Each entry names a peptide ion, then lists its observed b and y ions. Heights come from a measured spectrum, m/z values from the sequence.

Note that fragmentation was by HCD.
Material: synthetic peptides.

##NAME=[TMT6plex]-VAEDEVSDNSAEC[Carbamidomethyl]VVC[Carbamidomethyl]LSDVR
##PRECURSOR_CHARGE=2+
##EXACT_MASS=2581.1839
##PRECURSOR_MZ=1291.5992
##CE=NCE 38
175.119;270 (y1)
274.187;1000 (y2)
329.239;400 (b1)
389.214;30 (y3)
400.276;190 (b2)
476.246;40 (y4)
529.318;170 (b3)
589.330;40 (y5)
644.345;510 (b4)
749.361;110 (y6)
773.388;380 (b5)
848.429;70 (y7)
872.456;190 (b6)
947.498;30 (y8)
959.488;70 (b7)
1074.515;170 (b8)
1107.529;70 (y9)
1188.558;50 (b9)
1236.571;40 (y10)
1275.590;50 (b10)
1307.608;40 (y11)
1394.640;30 (y12)
1475.670;40 (b12)
1508.683;80 (y13)
1635.701;20 (b13)
1710.742;30 (y15)

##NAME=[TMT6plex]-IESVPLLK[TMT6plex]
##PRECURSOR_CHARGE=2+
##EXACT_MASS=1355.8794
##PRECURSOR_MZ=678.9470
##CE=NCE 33
343.254;460 (b1)
376.276;690 (y1)
472.297;360 (b2)
489.360;250 (y2)
559.329;440 (b3)
602.444;100 (y3)
658.397;1000 (b4)
755.450;40 (b5)
798.565;80 (y5)
868.534;80 (b6)
885.597;130 (y6)
981.618;90 (b7)
1014.640;180 (y7)

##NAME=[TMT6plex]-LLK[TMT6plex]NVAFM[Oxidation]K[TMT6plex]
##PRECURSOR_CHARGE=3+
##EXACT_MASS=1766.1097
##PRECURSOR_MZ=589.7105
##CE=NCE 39
343.254;430 (b1)
376.276;360 (y1)
407.302;270 (b3++)
456.338;200 (b2)
464.323;990 (b4++)
513.857;940 (b5++)
523.311;70 (y2)
549.376;1000 (b6++)
622.910;360 (b7++)
670.380;80 (y3)
696.428;60 (b8++)
712.939;70 (y8++)
741.417;100 (y4)
813.596;30 (b3)
927.639;40 (b4)
954.528;20 (y6)
1026.708;40 (b5)
1097.745;50 (b6)
1244.813;30 (b7)

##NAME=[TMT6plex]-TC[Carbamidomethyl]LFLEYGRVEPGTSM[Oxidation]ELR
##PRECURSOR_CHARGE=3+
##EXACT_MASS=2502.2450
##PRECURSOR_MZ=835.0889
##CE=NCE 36
175.119;590 (y1)
288.203;1000 (y2)
331.218;190 (b1)
417.246;70 (y3)
453.721;40 (y8++)
491.249;190 (b2)
604.333;290 (b3)
651.313;20 (y5)
685.360;320 (b9++)
734.895;60 (b10++)
751.401;500 (b4)
755.870;140 (y13++)
799.416;950 (b11++)
864.485;330 (b5)
876.453;80 (b13++)
906.435;250 (y8)
926.977;100 (b14++)
950.467;30 (y16++)
970.493;200 (b15++)
993.528;650 (b6)
1007.009;30 (y17++)
1035.478;60 (y9)
1044.011;40 (b16++)
1087.024;60 (y18++)
1108.532;110 (b17++)
1134.546;110 (y10)
1156.591;90 (b7)
1165.074;70 (b18++)
1597.825;30 (b11)

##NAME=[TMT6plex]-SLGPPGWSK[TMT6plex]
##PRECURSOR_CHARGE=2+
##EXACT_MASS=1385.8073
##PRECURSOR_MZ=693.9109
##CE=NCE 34
317.202;810 (b1)
376.276;310 (y1)
402.234;80 (y5++)
430.286;710 (b2)
450.761;520 (y6++)
463.308;420 (y2)
479.271;20 (y7++)
487.308;1000 (b3)
535.813;10 (y8++)
584.361;120 (b4)
649.387;140 (y3)
681.413;10 (b5)
706.409;160 (y4)
738.435;130 (b6)
803.461;460 (y5)
900.514;570 (y6)
924.514;100 (b7)
957.536;560 (y7)
1011.546;60 (b8)
1070.620;170 (y8)

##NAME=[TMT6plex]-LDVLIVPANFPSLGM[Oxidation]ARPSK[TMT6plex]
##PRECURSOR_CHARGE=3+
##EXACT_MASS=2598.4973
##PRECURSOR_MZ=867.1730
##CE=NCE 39
280.684;20 (y3++)
343.254;230 (b1)
358.734;40 (y4++)
376.276;100 (y1)
394.253;100 (y5++)
458.281;1000 (b2)
463.308;20 (y2)
496.281;10 (y7++)
557.350;560 (b3)
560.361;270 (y3)
644.866;70 (y10++)
670.434;850 (b4)
716.462;10 (y4)
718.400;30 (y11++)
775.422;10 (y12++)
783.518;800 (b5)
787.499;20 (y5)
810.940;10 (y13++)
859.466;190 (y14++)
882.586;590 (b6)
909.001;30 (y15++)
934.534;20 (y6)
965.543;20 (y16++)
991.556;10 (y7)
1050.676;20 (b8)
1164.719;30 (b9)
1191.672;30 (y9)
1288.724;40 (y10)
1311.787;20 (b10)

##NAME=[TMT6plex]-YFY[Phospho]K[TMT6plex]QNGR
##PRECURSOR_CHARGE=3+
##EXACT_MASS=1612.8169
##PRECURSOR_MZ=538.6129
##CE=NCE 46
175.119;1000 (y1)
232.140;360 (y2)
346.183;180 (y3)
393.234;630 (b1)
474.242;100 (y4)
540.302;510 (b2)
570.798;80 (b4++)
611.303;50 (y7++)
634.828;40 (b5++)
783.332;100 (b3)

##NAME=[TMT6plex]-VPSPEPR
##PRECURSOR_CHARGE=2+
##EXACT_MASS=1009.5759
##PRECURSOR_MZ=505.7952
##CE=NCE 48
175.119;520 (y1)
272.172;1000 (y2)
329.239;420 (b1)
426.291;20 (b2)
498.267;80 (y4)
513.323;220 (b3)
585.299;30 (y5)
682.352;180 (y6)
739.419;30 (b5)

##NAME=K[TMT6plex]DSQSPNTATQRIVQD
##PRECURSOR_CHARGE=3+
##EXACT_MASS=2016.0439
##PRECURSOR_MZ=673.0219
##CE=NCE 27
262.103;419 (y2)
361.172;97 (y3)
388.211;194 (b5++)
473.292;129 (b2)
544.283;161 (b8++)
560.324;97 (b3)
579.801;97 (b9++)
621.826;516 (y11++)
630.357;97 (y5)
688.383;226 (b4)
758.416;161 (y6)
772.405;194 (b12++)
775.415;709 (b5)
828.947;419 (b13++)
859.463;323 (y7)
878.481;1000 (b14++)
930.500;97 (y8)
1031.548;97 (y9)
1242.644;161 (y11)
1329.676;65 (y12)

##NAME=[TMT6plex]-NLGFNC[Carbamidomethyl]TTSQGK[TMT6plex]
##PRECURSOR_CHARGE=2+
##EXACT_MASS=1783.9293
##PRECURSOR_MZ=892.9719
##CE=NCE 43
344.213;1000 (b1)
376.276;170 (y1)
433.297;330 (y2)
457.297;300 (b2)
514.319;420 (b3)
561.356;130 (y3)
648.388;160 (y4)
661.387;120 (b4)
749.435;90 (y5)
775.430;100 (b5)
850.483;40 (y6)
935.461;50 (b6)
1010.514;40 (y7)
1124.557;30 (y8)

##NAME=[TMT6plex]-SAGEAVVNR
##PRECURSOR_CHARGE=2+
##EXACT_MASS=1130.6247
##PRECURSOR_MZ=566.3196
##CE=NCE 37
175.119;410 (y1)
289.162;60 (y2)
317.202;130 (b1)
372.704;30 (y7++)
388.230;100 (y3)
445.261;50 (b3)
487.299;30 (y4)
558.336;330 (y5)
574.303;460 (b4)
645.341;870 (b5)
687.378;30 (y6)
744.409;1000 (b6)
815.437;240 (y8)
843.477;270 (b7)
957.520;250 (b8)

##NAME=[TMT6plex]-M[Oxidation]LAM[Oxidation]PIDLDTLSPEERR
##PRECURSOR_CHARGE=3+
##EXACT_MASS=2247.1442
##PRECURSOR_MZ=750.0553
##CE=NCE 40
166.114;270 (y2++)
175.119;1000 (y1)
230.635;200 (y3++)
331.220;220 (y2)
343.683;280 (y5++)
377.206;250 (b1)
387.199;220 (y6++)
443.741;110 (y7++)
460.263;160 (y3)
490.290;280 (b2)
494.265;840 (y8++)
551.778;80 (y9++)
561.327;450 (b3)
608.320;620 (y10++)
686.358;280 (y5)
708.362;320 (b4)
722.376;60 (y12++)
770.902;220 (y13++)
773.390;230 (y6)
886.474;100 (y7)
987.522;190 (y8)
1102.549;100 (y9)
1215.633;70 (y10)